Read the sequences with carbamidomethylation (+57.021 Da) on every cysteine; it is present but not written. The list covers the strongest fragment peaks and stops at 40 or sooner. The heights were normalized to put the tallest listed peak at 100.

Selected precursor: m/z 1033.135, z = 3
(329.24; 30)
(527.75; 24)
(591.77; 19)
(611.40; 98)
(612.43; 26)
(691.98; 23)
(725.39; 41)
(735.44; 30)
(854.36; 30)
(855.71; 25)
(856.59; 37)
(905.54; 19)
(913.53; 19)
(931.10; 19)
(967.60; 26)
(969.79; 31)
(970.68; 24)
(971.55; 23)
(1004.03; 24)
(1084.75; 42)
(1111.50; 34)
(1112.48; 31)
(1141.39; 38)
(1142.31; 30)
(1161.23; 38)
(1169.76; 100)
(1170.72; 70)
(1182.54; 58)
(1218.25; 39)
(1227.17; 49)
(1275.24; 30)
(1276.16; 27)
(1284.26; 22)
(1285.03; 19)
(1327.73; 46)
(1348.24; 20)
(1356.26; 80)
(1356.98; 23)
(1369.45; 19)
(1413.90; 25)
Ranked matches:
* AGGSNGSNN[+0.9840]GNNNNLNQSAEAGSIENPGKPGR | 20%
* AGGSNGSNNGNNNNLN[+0.9840]QSAEAGSIENPGKPGR | 15%
* AGGSNGSNNGNNNNLNQ[+0.9840]SAEAGSIENPGKPGR | 15%
* AGGSNGSNNGNNN[+0.9840]NLNQSAEAGSIENPGKPGR | 15%
* something unlisted | 35%
Measured neutral mass: 3096.383 Da
Fragment ions under the best match: 329.24 = y(3) | 611.40 = y(6) | 725.39 = y(7) | 854.36 = y(8) | 967.60 = y(9) | 1111.50 = y(11) | 1182.54 = y(12) | 591.77 = y(12)^2 | 691.98 = y(14)^2 | 735.44 = y(15)^2 | 969.79 = y(19)^2 | 1169.76 = y(23)^2 | 1227.17 = y(24)^2 | 1284.26 = y(25)^2 | 1327.73 = y(26)^2 | 1356.26 = y(27)^2 | 931.10 = b(11) | 1369.45 = b(15)-17 | 856.59 = y(17)^2 or y(25)^3 | 1141.39 = y(22)^2 or b(13)-18 | 612.43 = y(6) iso1

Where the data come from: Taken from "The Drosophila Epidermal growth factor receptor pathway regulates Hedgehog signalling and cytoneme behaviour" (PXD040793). This one is from Drosophila melanogaster. The sample: material: whole larvae; genotype: act-Gal4, Gal80ts > UAS-Ihog-RFP; treatment: RFP-Trap pull-down of Ihog-RFP; time: 18 h transgene expression; extract: RFP-Trap immunoprecipitate. Digested with trypsin. Instrument used: LTQ Orbitrap Velos. Fragmentation used: CID. Fragments were measured at unit resolution, so match them within 0.5 m/z.